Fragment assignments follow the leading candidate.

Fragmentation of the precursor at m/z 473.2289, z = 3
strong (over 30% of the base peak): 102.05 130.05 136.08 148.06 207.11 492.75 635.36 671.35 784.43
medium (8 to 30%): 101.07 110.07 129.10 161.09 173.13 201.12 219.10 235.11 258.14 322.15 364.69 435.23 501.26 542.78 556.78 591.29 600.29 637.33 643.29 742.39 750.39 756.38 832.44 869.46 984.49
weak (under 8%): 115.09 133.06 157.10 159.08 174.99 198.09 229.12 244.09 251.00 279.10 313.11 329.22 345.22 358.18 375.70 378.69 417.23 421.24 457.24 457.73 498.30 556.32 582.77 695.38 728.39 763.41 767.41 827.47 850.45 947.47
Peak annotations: 148.06 y1 | 219.10 y2 | 235.11 b2 | 643.29 b5 | 322.15 b5²⁺ | 756.38 b6 | 378.69 b6²⁺ | 869.46 b7 | 435.23 b7²⁺ | 984.49 b8 | 492.75 b8²⁺ | 556.78 b9²⁺ | 600.29 b10²⁺ | 130.05 y1-H2O | 457.24 y8-H2O²⁺ | 457.73 y8-NH3²⁺ | 591.29 b10-H2O²⁺ | 207.11 a2 | 159.08 SA internal | 201.12 LD-CO internal | 229.12 LD internal | 244.09 DQ internal | 279.10 YD internal | 498.30 RILD internal | 101.07 Imm-Q | 102.05 Imm-E | 110.07 Imm-H | 136.08 Imm-Y
Possible identities:
1. AYDHRILDQSAE, near certain, 99%
Calculated mass: 1416.6634 Da; Precursor mass error: +1.1 ppm; Bond coverage: 8 of 11; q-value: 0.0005; Protein match: Small ribosomal subunit protein uS10 (rpsJ, P21471); Specificity: one end was not made by the enzyme; Order not shown by the fragments: A1-Y2, D3-R5

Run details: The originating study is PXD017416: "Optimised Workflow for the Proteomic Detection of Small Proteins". Sample organism: Bacillus subtilis subsp. subtilis str. 168. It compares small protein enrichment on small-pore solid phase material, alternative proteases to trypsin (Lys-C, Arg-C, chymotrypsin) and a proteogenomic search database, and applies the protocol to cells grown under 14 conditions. Conditions of this sample: strain: 168 trp+; material: cells (intracellular proteins); extract: Lys-C digest; method: Q Exactive, HCD. The proteins underwent trypsin digestion. Fragmentation type: HCD.